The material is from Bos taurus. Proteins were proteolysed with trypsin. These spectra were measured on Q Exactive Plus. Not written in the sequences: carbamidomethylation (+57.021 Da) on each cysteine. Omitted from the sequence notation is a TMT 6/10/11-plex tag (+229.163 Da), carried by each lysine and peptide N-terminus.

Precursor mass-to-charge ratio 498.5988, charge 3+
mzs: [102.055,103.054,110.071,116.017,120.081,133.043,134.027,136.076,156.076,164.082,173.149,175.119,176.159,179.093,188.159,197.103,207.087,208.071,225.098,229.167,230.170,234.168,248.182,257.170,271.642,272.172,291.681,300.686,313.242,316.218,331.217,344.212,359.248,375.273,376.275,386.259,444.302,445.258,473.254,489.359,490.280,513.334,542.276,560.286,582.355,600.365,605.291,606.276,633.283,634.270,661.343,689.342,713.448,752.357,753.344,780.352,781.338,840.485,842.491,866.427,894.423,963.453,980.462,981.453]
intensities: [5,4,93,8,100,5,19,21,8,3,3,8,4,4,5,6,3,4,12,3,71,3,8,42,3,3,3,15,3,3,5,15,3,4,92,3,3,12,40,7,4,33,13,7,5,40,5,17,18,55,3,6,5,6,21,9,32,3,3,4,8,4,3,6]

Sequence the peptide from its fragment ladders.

A precursor at m/z 498.5988 with charge 3+ means a neutral mass of 1492.775 Da.

Starting from water plus a proton (19.018), the y series reads from the C-terminus:
y1 376.275: +357.257 = K(+229.16)
y2 513.334: +137.059 = H
y3 600.365: +87.031 = S
y4 713.448: +113.083 = L/I
y5 842.491: +129.043 = E
From the final y ion to the full peptide (MH+): 651.29 = unidentified residues

The b-ion series, read from the N-terminus, with a start of 1.007 (one proton):
b(n) 781.338: +780.331 = unidentified residues
b(n) 894.423: +113.085 = L/I
b(n) 981.453: +87.030 = S
Delta (MH+ - H2O - last b): 494.32 = a gap that fits H + K(+229.16) (order open)

The steps fix [gap 651.29]ELSHK, where a mass stands for residues that they leave open. Leu and Ile weigh the same, so both are written L.

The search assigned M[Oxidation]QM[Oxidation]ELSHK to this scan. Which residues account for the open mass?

651.29 Da is [TMT6plex]-M[Oxidation]QM[Oxidation], whose residues add up to 651.292.
Total: 1492.778 Da calculated, 1492.775 Da from the precursor.

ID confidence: firm, 98%
Identified fragments:
110.071 immonium H
376.275 y1+
230.170 tag ion
257.170 y2++
600.365 y3+
513.334 y2+
781.338 b4+
753.344 a4+
300.686 y3++
894.423 b5+
981.453 b6+
582.355 y3-H2O+
713.448 y4+
102.055 immonium E
866.427 a5+
963.453 b6-H2O+
291.681 y3-H2O++
842.491 y5+
359.248 y1-NH3+